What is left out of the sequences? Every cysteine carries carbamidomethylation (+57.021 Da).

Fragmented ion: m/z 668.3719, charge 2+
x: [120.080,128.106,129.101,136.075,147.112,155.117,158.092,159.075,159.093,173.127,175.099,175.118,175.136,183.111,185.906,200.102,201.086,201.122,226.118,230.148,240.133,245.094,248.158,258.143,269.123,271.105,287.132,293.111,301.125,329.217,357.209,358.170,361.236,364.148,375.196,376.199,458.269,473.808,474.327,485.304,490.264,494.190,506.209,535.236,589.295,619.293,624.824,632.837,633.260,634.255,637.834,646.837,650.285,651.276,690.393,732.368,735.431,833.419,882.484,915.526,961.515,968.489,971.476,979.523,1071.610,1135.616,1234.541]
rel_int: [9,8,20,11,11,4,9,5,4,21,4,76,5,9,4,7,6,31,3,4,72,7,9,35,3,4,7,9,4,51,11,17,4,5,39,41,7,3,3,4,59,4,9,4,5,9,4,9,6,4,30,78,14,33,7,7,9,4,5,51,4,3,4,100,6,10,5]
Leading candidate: VTGVPM[Oxidation]NFLLTK
ID confidence: 99%
Formula: C61H102N14O17S; Calculated monoisotopic mass: 1334.7268 Da; Mass error: +1.8 ppm; Protein match: DNA polymerase delta catalytic subunit (F10C2.4, P90829); Position in protein: 508-519; Precursor neutral mass: 1334.729 Da; Order taken from the database: V1-T2, P5-M6, N7-F8
Ion assignments: y1 at 147.112 | y2 at 248.158 | y4 at 474.327 | y6 at 735.431 | y8 at 979.523 | y8++ at 490.264 | y10 at 1135.616 | b2 at 201.122 | b3 at 258.143 | b4 at 357.209 | y1-H2O at 129.101 | y8-CH4SO at 915.526 | y8-H2O at 961.515 | y8-CH4SO++ at 458.269 | y10-CH4SO at 1071.610 | b2-H2O at 183.111 | b3-H2O at 240.133 | a2 at 173.127 | a3 at 230.148 | a4 at 329.217 | internal-PM[Oxidation]NFLL at 732.368 | F immonium at 120.080

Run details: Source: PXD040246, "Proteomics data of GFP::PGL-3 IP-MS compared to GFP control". Organism: Caenorhabditis elegans. Sample details: material: embryos; treatment: heat stress (26 °C); extract: GFP-Trap immunoprecipitation. Digestion of the proteins employed trypsin. Setup: Orbitrap Exploris 480, HCD.